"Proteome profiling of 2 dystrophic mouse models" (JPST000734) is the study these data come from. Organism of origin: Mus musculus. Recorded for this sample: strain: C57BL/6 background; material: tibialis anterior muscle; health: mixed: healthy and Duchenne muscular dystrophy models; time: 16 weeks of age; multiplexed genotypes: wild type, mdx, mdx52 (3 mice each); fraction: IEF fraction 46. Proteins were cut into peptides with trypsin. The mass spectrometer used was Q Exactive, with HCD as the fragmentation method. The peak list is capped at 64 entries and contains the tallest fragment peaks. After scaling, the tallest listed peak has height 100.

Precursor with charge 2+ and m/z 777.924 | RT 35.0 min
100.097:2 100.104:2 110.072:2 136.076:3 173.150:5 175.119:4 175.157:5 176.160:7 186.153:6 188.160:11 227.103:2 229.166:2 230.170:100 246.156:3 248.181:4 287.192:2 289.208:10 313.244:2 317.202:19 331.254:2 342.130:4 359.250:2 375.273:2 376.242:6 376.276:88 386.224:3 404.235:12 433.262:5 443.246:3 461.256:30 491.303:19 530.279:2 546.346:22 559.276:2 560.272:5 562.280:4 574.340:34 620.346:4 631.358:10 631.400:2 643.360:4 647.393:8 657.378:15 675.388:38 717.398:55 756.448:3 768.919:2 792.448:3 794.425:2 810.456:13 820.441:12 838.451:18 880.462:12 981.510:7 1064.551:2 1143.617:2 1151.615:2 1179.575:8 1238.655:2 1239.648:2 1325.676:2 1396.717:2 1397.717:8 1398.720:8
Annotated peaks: y1 376.276, y2 491.303, y3 620.346, y4 717.398, y5 880.462, y6 981.510, y8 1151.615, y9 1238.655, b1 317.202, b2 404.235, b3 461.256, b4 574.340, b5 675.388, b6 838.451, b8 1064.551, b9 1179.575, y1-NH3 359.250, b2-H2O 386.224, b3-H2O 443.246, b5-H2O 657.378, b6-H2O 820.441, a1 289.208, a2 376.242, a3 433.262, a4 546.346, a5 647.393, a6 810.456, p-H2O^2 768.919, PE internal 227.103, PED internal 342.130, imm(Y) 136.076, tag ion 230.170, y9 13C 1239.648
Call: (tmt)-SSGLTYPEDK(tmt) [confident, 99%]
Monoisotopic mass: 1553.8343 Da
Intensity explained: 82%
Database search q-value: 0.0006
From protein: E3 ubiquitin-protein ligase UBR3 (Ubr3, Q5U430)
Protein's organism: Mus musculus
Observed mass: 1553.833 Da
Stretches of unproven order: none